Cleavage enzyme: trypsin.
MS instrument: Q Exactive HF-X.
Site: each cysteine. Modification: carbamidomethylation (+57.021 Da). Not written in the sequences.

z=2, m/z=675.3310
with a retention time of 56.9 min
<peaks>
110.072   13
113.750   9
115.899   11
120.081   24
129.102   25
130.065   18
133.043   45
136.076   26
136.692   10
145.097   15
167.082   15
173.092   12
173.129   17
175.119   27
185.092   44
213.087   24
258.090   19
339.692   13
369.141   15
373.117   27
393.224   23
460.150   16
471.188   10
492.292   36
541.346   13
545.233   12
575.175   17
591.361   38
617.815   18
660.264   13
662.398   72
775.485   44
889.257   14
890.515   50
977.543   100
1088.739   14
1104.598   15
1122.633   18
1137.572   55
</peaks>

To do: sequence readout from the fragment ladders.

The 2+ precursor ion, m/z 675.3310, has neutral mass 1348.647 Da.

y ladder, read from the C-terminal end, beginning with water plus a proton (19.018):
y1 175.119: +156.101 = R
y3 393.224: +218.105 = perhaps A + F (order unknown)
y4 492.292: +99.068 = V
y5 591.361: +99.069 = V
y6 662.398: +71.037 = A
y7 775.485: +113.087 = L/I
y8 890.515: +115.030 = D
y9 977.543: +87.028 = S
y10 1137.572: +160.029 = C(+57.02)
The whole peptide (MH+) lies 212.08 above the last y ion, matching perhaps D + P (order unknown)

b series, N-terminal end first, starting from the mass of a proton (1.007):
b2 213.087: +212.080 = perhaps D + P (order unknown)
b3 373.117: +160.030 = C(+57.02)
b4 460.150: +87.033 = S
b5 575.175: +115.025 = D

From these steps alone: {212.080}CSDLAVV{218.105}R. Any L could be I.

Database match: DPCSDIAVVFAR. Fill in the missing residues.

212.080: DP, 212.080 by calculation
218.105: FA, 218.106 by calculation
The whole peptide comes to 1348.645 Da, against 1348.647 measured.

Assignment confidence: confident, 99%
Assigned peaks: 175.119: y1, 393.224: y3, 492.292: y4, 591.361: y5, 662.398: y6, 775.485: y7, 890.515: y8, 977.543: y9, 1137.572: y10, 617.815: y11^2, 213.087: b2, 373.117: b3, 460.150: b4, 575.175: b5, 185.092: a2, 258.090: internal PC, 120.081: immonium F, 133.043: immonium C(cam)